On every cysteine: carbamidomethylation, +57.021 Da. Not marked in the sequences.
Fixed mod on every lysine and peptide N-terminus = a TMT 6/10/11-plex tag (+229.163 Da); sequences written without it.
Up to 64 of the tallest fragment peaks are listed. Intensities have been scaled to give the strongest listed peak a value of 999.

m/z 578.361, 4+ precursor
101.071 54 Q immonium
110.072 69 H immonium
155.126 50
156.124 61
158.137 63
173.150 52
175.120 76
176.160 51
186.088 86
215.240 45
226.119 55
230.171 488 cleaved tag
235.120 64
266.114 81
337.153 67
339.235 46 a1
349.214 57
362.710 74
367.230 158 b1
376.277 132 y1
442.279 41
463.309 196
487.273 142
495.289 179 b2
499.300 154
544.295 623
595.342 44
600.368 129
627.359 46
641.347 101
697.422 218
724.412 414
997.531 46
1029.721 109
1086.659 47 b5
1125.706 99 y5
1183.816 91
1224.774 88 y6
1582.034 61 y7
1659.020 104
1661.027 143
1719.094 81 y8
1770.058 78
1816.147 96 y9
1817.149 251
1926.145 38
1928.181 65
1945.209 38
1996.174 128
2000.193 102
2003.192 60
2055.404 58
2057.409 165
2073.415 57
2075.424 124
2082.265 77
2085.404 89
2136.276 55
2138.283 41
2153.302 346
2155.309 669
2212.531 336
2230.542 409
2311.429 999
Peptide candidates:
1) HQPHKVTQYKK (confidence 90%)
PTMs: only the fixed ones
Formula: C95[13C]16H180N24[15N]4O24
Explained intensity: 17%
Bonds covered: 7 of 10
Neutral mass: 2309.415 Da
Order not shown by the fragments: T7-K10

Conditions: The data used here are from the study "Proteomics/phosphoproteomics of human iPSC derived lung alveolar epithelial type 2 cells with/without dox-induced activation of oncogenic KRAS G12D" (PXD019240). The origin of the sample is Homo sapiens. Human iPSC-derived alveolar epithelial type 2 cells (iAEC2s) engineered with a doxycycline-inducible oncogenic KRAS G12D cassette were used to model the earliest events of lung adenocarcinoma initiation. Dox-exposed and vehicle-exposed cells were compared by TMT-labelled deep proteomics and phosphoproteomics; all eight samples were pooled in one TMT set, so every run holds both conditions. Recorded for this sample: strain: iPSC line with NKX2-1 GFP and SFTPC tdTomato reporters; material: iPSC-derived alveolar epithelial type 2 cells; genotype: doxycycline-inducible KRAS G12D in AAVS1; extract: whole proteome; tmt mix: doxycycline vs vehicle. The proteins were cleaved with trypsin. Tandem mass spectra were obtained on Q Exactive HF-X. Fragment peaks have been charge-reduced to 1+ wherever their charge could be determined.